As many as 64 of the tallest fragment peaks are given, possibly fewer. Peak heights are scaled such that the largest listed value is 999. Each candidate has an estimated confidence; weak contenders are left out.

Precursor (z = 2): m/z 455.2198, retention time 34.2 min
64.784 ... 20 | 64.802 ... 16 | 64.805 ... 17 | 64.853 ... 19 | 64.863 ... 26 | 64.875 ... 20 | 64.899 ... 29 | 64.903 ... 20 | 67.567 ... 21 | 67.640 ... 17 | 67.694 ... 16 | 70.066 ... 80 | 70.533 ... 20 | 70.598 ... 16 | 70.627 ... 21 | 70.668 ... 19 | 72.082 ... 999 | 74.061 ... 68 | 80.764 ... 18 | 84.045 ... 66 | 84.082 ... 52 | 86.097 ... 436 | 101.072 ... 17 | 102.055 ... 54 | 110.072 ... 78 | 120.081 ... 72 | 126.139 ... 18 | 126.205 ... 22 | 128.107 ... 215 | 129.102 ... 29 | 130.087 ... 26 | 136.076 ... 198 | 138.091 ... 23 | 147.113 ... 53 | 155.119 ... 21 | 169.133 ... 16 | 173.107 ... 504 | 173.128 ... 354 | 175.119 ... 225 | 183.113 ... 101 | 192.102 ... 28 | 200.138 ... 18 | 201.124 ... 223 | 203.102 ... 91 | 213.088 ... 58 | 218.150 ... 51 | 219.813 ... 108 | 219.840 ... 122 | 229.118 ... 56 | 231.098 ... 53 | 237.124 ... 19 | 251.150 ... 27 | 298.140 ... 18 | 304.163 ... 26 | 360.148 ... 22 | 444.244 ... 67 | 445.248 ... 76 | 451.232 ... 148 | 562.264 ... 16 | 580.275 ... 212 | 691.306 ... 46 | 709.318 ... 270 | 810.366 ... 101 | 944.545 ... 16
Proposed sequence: VTEEFER (firm)
Mods: none | Molecular formula: C39H60N10O15 | Precursor mass error: +1.2 ppm | Cleavages seen: 6 of 6 | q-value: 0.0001 | Source protein: PDZ and LIM domain protein Zasp (Zasp52, A1ZA47) | Location: 1680-1686 | Precursor neutral mass: 908.425 Da | Residues whose order the peaks leave open: none
Peak assignments: 72.082 V immonium | 74.061 T immonium | 84.045 E-H2O immonium | 102.055 E immonium | 120.081 F immonium | 173.128 a2 | 175.119 y1 | 183.113 b2-H2O | 201.124 b2 | 203.102 int(TE-CO) | 213.088 int(TE-H2O) | 231.098 int(TE) | 304.163 y2 | 451.232 y3 | 562.264 y4-H2O | 580.275 y4 | 691.306 y5-H2O | 709.318 y5 | 810.366 y6

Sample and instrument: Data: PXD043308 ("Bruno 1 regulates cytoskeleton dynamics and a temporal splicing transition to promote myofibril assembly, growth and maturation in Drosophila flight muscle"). Taxonomy: Drosophila melanogaster. Sample conditions: material: flight muscle. Protease for the digest: trypsin. Fragmentation was carried out by HCD, with Q Exactive HF as the instrument.